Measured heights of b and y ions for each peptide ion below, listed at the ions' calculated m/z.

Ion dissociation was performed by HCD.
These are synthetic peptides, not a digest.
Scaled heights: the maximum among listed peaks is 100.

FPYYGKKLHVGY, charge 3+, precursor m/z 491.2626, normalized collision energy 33
182.081 25 [y1]
239.103 26 [y2]
245.128 8 [b2]
338.171 8 [y3]
358.708 2 [y6++]
408.192 2 [b3]
451.266 9 [y8++]
475.230 16 [y4]
532.798 37 [y9++]
567.808 4 [b9++]
588.314 9 [y5]
614.330 60 [y10++]
617.343 2 [b10++]
662.856 100 [y11++]
716.409 13 [y6]
844.504 5 [y7]
901.525 25 [y8]
1064.589 22 [y9]
1227.652 3 [y10]

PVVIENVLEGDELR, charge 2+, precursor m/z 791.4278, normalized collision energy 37
175.119 18 [y1]
197.128 100 [b2]
288.203 15 [y2]
296.197 54 [b3]
409.281 7 [b4]
417.246 23 [y3]
538.324 3 [b5]
589.294 25 [y5]
652.366 4 [b6]
718.337 14 [y6]
831.421 30 [y7]
930.489 12 [y8]
1044.532 28 [y9]
1173.575 37 [y10]
1286.659 34 [y11]
1385.727 23 [y12]
1484.796 4 [y13]

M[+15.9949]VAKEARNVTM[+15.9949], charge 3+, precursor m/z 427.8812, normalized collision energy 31
166.053 100 [y1]
247.111 17 [b2]
267.101 24 [y2]
318.148 13 [b3]
401.716 3 [b7++]
458.737 32 [b8++]
482.748 6 [y8++]
508.271 28 [b9++]
558.795 17 [b10++]
567.800 5 [y10++]
575.286 6 [b5]
707.350 4 [y6]
836.393 4 [y7]
916.467 2 [b8]

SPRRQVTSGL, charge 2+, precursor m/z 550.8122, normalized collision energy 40
132.102 73 [y1]
185.092 9 [b2]
189.123 100 [y2]
276.155 35 [y3]
313.180 21 [b5++]
341.193 15 [b3]
362.714 7 [b6++]
377.203 7 [y4]
380.719 4 [y7++]
413.238 10 [b7++]
456.754 9 [b8++]
458.770 7 [y8++]
476.271 11 [y5]
485.265 43 [b9++]
497.294 14 [b4]
507.296 22 [y9++]
760.431 24 [y7]

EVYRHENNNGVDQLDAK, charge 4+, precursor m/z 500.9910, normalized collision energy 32
147.113 28 [y1]
218.150 32 [y2]
229.118 10 [b2]
229.119 10 [b5+++]
333.177 25 [y3]
345.177 2 [y6++]
386.176 3 [b9+++]
407.696 2 [b6++]
446.261 23 [y4]
464.717 7 [b7++]
521.739 43 [b8++]
574.320 11 [y5]
578.760 40 [b9++]
607.271 100 [b10++]
656.805 3 [b11++]
685.342 3 [b5]
689.346 71 [y6]
714.319 10 [b12++]
788.415 3 [y7]
814.384 4 [b6]
1042.470 2 [b8]

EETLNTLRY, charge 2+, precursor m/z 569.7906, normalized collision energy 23
182.081 11 [y1]
259.092 25 [b2]
333.682 1 [y5++]
338.182 27 [y2]
360.140 11 [b3]
390.224 4 [y6++]
440.748 15 [y7++]
451.266 22 [y3]
473.224 3 [b4]
479.254 8 [b8++]
505.269 1 [y8++]
587.267 2 [b5]
666.357 100 [y5]
688.315 1 [b6]
779.441 24 [y6]
801.399 1 [b7]
880.489 43 [y7]
957.500 2 [b8]
1009.531 1 [y8]

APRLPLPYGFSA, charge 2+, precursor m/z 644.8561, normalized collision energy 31
169.097 1 [b2]
177.087 47 [y2]
324.155 6 [y3]
324.713 3 [b6++]
325.198 7 [b3]
373.240 20 [b7++]
381.177 2 [y4]
438.282 9 [b4]
454.771 4 [b8++]
483.282 28 [b9++]
535.335 4 [b5]
544.240 2 [y5]
556.816 9 [b10++]
600.332 5 [b11++]
641.293 25 [y6]
648.419 100 [b6]
745.472 3 [b7]
754.377 1 [y7]
851.430 1 [y8]
908.535 34 [b8]
965.557 77 [b9]
1112.625 23 [b10]
1120.615 1 [y10]

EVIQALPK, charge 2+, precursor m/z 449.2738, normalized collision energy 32
147.113 14 [y1]
229.118 12 [b2]
244.166 100 [y2]
278.676 1 [y5++]
335.218 5 [y6++]
357.250 13 [y3]
428.287 28 [y4]
541.298 1 [b5]
556.345 36 [y5]
669.429 33 [y6]
768.498 1 [y7]